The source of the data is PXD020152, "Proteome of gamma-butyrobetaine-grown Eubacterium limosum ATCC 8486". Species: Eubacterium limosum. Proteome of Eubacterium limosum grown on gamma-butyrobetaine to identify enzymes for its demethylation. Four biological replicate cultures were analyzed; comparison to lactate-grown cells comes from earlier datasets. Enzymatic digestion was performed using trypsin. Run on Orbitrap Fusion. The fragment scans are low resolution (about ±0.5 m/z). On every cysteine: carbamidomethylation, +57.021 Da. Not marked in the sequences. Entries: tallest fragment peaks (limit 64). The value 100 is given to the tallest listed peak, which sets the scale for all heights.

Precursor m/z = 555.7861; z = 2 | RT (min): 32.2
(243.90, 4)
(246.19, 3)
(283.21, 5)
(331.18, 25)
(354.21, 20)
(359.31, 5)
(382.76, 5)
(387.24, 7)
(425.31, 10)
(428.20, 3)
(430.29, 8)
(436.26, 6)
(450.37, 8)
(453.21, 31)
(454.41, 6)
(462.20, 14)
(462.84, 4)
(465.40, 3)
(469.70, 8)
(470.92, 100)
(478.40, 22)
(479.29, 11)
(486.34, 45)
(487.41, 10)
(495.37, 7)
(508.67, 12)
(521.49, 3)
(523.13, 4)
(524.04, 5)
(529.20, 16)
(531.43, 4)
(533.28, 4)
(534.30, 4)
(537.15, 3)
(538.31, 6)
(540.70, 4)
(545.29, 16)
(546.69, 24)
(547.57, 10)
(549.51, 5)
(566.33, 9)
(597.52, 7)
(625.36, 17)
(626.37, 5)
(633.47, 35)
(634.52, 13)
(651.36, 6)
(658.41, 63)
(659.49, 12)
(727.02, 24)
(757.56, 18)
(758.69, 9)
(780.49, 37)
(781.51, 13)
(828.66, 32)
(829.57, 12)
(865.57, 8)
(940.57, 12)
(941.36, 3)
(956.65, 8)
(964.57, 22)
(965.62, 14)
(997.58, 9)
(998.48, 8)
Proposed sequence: LGCFFPLEK
Assignment confidence: 0.99
Theoretical neutral mass: 1109.5580 Da
Precursor error: -0.3 ppm
Bonds covered: 6 of 8
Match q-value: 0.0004
Neutral mass: 1109.558 Da
Stretches of unproven order: P6-E8
Ion assignments: 486.34: y4, 243.90: y4(2+), 633.47: y5, 780.49: y6, 940.57: y7, 470.92: y7(2+), 997.58: y8, 331.18: b3, 478.40: b4, 625.36: b5, 964.57: b8, 450.37: a4, 546.69: precursor-18(2+), 487.41: y4 M+1, 626.37: b5 M+1, 634.52: y5 M+1, 781.51: y6 M+1, 965.62: b8 M+1